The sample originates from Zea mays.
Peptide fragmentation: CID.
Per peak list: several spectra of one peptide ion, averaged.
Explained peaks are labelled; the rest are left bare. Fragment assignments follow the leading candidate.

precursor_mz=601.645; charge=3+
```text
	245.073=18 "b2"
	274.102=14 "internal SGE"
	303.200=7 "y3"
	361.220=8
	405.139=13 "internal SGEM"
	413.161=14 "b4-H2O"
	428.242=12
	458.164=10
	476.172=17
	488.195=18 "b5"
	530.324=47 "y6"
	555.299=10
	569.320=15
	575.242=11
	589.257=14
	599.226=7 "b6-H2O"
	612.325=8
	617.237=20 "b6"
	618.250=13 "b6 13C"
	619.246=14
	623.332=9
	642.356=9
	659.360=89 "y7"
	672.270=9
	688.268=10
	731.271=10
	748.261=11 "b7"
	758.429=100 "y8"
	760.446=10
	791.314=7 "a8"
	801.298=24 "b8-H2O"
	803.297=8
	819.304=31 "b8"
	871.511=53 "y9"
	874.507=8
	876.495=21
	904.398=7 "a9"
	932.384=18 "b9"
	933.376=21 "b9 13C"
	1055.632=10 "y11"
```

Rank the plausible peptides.
EDVSGEMALLVEGLGVGK [secure]

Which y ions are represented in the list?
y3, y6, y7, y8, y9 and y11.

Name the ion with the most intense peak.
The annotation at m/z 758.429 is y8, which stands for the last 8 residues (VEGLGVGK), charge 1+.